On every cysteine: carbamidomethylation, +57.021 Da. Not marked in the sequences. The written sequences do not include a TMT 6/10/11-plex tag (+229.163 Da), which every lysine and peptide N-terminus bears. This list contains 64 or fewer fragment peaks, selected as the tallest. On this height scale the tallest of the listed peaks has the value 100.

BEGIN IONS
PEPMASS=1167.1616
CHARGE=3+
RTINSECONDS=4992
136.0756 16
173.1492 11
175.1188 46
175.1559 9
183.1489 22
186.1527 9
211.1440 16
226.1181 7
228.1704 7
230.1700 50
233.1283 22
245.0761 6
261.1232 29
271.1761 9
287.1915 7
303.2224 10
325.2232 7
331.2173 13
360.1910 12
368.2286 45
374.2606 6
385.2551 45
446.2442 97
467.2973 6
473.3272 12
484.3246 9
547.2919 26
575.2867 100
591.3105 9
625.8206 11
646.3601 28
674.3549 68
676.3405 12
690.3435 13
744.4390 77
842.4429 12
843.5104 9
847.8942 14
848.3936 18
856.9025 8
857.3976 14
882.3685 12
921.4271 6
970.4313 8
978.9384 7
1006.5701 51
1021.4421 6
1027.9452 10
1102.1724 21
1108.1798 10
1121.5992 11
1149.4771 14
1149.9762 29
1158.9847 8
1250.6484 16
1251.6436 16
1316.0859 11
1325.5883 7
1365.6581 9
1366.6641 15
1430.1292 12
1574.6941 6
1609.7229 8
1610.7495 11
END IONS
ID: TDEVPAGGS(ph)RS(ph)EAEDEDDEDYVPYVPLR 99%
Modified residues: phosphorylation on S9 and phosphorylation on S11; Formula: C139[13C]4H218N35[15N]O62P2; Calculated monoisotopic mass: 3498.4592 Da; Matched intensity: 74%; Backbone bonds with an ion: 15 of 27; Protein: Probable ATP-dependent RNA helicase DDX41 (DDX41, Q9UJV9); Residues: 13-40; Taxon: Homo sapiens; Neutral mass: 3498.463 Da
Annotated peaks: y1 +R at 175.12 | y3 +PL at 385.26 | y4 +V at 484.32 | y6 +PY at 744.44 | y7 +V at 843.51 | y8 +Y at 1006.57 | y9 +D at 1121.60 | y10 +E at 1250.65 | y10 2+ at 625.82 | y11 +D at 1365.66 | y13 +ED at 1609.72 | b1 +T at 331.22 | b2 +D at 446.24 | b3 +E at 575.29 | b4 +V at 674.35 | b6 +PA at 842.44 | y2-NH3 at 271.18 | y3-NH3 at 368.23 | y4-NH3 at 467.30 | b10-H3PO4 2+ at 591.31 | a1 at 303.22 | a3 at 547.29 | a4 at 646.36 | PL-CO internal at 183.15 | PL internal at 211.14 | PAG internal at 226.12 | PY-CO internal at 233.13 | DE internal at 245.08 | PY internal at 261.12 | YVP internal at 360.19 | imm Y at 136.08 | intact tag at 230.17 | y10 iso1 at 1251.64 | y11 iso1 at 1366.66

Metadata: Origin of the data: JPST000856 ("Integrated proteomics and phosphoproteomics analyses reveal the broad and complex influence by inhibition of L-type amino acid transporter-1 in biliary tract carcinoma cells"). The biological material was derived from Homo sapiens. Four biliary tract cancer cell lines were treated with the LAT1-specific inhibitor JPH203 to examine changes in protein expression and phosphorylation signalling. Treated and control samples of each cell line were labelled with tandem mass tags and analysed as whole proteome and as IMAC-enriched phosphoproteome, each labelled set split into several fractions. Recorded for this sample: strain: KKU-055; material: biliary tract cancer cells; extract: IMAC phosphopeptide enrichment. The enzyme used for digestion was trypsin. The instrument was Q Exactive.